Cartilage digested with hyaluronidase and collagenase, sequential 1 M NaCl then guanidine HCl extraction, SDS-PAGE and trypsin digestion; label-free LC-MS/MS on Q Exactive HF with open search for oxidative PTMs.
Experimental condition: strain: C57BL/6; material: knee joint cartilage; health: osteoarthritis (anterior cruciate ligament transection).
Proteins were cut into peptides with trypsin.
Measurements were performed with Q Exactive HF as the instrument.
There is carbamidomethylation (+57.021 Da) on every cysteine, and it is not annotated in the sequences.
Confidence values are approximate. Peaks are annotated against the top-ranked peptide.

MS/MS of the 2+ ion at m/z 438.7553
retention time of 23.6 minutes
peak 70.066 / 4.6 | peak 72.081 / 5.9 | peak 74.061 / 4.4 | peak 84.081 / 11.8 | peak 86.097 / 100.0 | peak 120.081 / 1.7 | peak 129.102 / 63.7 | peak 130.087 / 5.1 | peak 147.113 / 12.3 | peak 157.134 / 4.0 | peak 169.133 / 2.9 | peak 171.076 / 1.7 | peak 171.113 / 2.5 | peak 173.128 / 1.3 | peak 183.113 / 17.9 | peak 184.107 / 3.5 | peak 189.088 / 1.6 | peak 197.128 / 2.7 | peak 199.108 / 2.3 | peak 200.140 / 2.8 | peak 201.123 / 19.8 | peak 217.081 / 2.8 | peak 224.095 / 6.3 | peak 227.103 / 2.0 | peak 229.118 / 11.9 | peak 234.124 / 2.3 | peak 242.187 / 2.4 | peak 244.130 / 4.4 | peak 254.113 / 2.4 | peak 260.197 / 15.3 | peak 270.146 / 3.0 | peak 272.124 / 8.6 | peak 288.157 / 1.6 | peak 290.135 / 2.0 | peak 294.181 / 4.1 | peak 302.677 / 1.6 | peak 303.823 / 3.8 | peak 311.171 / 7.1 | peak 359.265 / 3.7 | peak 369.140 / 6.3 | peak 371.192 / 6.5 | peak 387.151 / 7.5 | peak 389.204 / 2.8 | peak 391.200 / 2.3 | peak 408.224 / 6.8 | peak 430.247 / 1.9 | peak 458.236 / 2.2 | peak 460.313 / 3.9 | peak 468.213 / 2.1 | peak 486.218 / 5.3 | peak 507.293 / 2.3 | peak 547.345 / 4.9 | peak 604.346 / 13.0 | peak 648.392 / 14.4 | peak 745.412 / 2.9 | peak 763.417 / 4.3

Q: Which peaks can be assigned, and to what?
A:
ion	m/z
Imm-V	72.08
Imm-T	74.06
Imm-K-NH3	84.08
Imm-L/I	86.10
y1-H2O	129.10
y1-NH3	130.09
y1	147.11
int. TS-H2O	171.08
int. TS	189.09
a2	201.12
int. DT	217.08
b2	229.12
y2-H2O	242.19
y2	260.20
int. STV-H2O	270.15
int. TST-H2O	272.12
int. STV	288.16
int. TST	290.14
y3	359.27
int. TSTV	389.20
precursor-NH3^2	430.25
y4	460.31
y5	547.35
y6	648.39
y7-H2O	745.41
y7	763.42

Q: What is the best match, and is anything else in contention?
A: LDTSTVLK
Match confidence: 99%